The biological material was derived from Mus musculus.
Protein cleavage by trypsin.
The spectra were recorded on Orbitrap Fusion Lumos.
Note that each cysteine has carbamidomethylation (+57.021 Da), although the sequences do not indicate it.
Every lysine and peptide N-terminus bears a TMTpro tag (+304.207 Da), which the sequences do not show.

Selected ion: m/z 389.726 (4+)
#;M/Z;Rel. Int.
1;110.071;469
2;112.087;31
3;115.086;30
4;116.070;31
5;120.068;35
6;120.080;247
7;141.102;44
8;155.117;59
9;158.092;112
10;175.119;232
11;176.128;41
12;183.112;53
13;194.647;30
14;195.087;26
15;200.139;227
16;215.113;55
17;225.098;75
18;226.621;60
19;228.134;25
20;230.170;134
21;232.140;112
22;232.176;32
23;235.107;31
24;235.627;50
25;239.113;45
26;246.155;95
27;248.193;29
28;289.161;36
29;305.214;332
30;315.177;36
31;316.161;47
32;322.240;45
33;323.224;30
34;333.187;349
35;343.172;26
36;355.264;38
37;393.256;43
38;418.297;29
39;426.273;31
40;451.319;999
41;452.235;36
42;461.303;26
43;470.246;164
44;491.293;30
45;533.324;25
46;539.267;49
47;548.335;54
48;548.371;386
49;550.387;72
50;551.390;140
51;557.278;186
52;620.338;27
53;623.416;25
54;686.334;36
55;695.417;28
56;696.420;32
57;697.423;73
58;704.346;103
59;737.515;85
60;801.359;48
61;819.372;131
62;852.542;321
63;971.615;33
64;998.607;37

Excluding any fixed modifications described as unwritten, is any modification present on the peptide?
The answer is no.

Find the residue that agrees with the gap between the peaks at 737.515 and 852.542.
The spacing of 115.027 matches aspartate (D), whose residue mass is 115.027.

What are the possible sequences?
KDFSHTGR
Estimated confidence: very strong

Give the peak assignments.
immonium H at 110.071 | immonium R-17 at 112.087 | immonium F at 120.080 | y1-17 at 158.092 | y1 at 175.119 | y2-17 at 215.113 | int(SH) at 225.098 | y4-18^2 at 226.621 | y2 at 232.140 | int(FS) at 235.107 | y4^2 at 235.627 | int(HT) at 239.113 | tag ion at 305.214 | y3-18 at 315.177 | y3-17 at 316.161 | y3 at 333.187 | y4-18 at 452.235 | y4 at 470.246 | y5-18 at 539.267 | y5 at 557.278 | y6-18 at 686.334 | y6 at 704.346 | b1 at 737.515 | y7-18 at 801.359 | y7 at 819.372 | b2 at 852.542 | a3 at 971.615

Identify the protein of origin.
DNA replication licensing factor MCM4 (Mcm4, P49717), residues 489 to 496.

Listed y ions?
y1, y2, y3, y4, y5, y6 and y7.

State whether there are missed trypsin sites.
1, after K1.

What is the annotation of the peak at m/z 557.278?
m/z 557.278 is labelled y5, which refers to the last 5 residues (SHTGR), charge 1+.